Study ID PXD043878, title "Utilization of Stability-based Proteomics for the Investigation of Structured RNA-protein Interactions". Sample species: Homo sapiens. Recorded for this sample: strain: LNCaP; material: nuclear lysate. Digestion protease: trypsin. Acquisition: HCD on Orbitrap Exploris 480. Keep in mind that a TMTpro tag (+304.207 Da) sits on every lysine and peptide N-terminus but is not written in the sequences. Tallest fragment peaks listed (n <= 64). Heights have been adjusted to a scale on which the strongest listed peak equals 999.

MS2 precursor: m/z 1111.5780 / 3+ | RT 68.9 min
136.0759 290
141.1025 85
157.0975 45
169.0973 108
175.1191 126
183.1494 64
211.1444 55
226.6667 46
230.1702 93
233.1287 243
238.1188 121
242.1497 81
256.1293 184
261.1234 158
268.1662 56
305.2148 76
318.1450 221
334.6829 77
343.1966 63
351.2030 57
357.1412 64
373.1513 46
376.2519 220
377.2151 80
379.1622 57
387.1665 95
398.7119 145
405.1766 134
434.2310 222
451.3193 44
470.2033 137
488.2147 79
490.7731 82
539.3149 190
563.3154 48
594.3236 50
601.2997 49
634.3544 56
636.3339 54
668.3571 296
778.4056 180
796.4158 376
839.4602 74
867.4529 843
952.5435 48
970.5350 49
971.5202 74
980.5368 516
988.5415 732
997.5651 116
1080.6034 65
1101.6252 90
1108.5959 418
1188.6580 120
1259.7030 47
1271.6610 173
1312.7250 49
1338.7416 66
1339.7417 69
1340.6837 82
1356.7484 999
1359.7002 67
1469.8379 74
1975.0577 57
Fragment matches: 136.08 [imm(Y)], 141.10 [PA-CO internal], 169.10 [PA internal], 175.12 [y1+], 183.15 [LP-CO internal], 211.14 [LP internal], 233.13 [PY-CO internal], 238.12 [PAS-H2O internal], 242.15 [LQ internal], 256.13 [PAS internal], 261.12 [PY internal], 268.17 [PLG internal], 305.21 [cleaved tag], 318.15 [PYG internal], 376.25 [b1+], 377.22 [y3+], 379.16 [QYS internal], 405.18 [SPYG internal], 539.31 [b2+], 563.32 [y5+], 634.35 [y6+], 668.36 [b3+], 778.41 [y8+], 796.42 [b4+], 839.46 [a5+], 867.45 [b5+], 952.54 [a6+], 970.54 [y10-H2O+], 971.52 [y10-NH3+], 980.54 [b6+], 988.54 [y10+], 1080.60 [a7+], 1101.63 [y11+], 1108.60 [b7+], 1188.66 [y12+], 1259.70 [y13+], 1271.66 [b8+], 1338.74 [y14-H2O+], 1339.74 [y14-H2O+ iso1], 1340.68 [b9-H2O+], 1356.75 [y14+], 1469.84 [y15+], 1975.06 [y20+]
Rank 1: AYEQALQYSPYGSTLPASLPLGSASVTTR
Confidence in the match: high
PTMs: only the fixed ones | Elemental formula: C143[13C]7H235N35[15N]2O48 | Calculated mass: 3331.7261 Da | Mass error: -4.2 ppm | Explained intensity: 83% | Bonds covered: 20 of 28 | Protein: Hepatocyte nuclear factor 3-alpha (FOXA1, P55317) | Residues: 419-447 | Observed mass: 3331.712 Da | Stretches of unproven order: P10-T14, P20-L21, G22-S23, S25-V26